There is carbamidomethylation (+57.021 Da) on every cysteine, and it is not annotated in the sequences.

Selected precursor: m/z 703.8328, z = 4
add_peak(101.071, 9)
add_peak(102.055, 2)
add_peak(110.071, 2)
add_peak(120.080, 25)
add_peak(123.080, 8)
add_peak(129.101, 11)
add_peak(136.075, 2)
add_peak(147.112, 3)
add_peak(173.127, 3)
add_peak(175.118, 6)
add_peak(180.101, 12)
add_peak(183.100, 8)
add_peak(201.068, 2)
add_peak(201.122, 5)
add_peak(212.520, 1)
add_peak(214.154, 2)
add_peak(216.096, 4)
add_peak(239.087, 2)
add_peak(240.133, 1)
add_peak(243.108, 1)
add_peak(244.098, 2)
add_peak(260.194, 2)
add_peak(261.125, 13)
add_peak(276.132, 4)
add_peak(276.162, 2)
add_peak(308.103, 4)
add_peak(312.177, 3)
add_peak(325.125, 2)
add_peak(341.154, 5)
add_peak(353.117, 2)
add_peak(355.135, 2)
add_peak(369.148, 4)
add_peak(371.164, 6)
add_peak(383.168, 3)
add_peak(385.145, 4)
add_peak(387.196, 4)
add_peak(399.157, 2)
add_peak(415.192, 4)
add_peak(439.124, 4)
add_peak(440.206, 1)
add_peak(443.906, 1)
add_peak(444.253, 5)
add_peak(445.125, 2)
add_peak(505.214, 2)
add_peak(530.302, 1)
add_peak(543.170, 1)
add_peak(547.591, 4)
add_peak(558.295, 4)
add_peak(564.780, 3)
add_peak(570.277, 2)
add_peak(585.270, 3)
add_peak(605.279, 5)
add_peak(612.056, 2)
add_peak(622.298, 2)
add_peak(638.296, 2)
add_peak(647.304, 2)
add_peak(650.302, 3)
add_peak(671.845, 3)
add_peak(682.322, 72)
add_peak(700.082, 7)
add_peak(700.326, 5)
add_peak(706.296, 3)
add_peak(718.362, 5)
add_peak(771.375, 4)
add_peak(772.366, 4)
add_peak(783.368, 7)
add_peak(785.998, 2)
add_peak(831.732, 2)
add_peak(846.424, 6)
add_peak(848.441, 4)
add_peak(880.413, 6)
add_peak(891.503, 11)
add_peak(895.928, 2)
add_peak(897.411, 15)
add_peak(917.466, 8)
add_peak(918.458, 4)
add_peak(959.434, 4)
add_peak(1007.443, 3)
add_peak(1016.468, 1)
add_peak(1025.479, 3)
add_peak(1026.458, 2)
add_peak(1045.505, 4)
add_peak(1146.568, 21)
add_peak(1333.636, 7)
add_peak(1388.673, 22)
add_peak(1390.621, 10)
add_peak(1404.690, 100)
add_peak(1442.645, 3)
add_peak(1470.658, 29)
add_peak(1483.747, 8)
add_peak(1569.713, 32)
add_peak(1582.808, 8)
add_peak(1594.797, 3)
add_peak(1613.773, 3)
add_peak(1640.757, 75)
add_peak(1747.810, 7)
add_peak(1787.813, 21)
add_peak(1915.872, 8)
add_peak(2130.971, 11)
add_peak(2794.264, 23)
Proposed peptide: not identified

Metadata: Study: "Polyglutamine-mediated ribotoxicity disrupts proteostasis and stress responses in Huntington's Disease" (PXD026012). The study's record names Homo sapiens and Mus musculus. Recorded for this sample: method: HCD, Orbitrap MS/MS peak list (MaxQuant). Proteins were digested with trypsin. Fragments with a clear isotope pattern were recalculated as singly charged ions.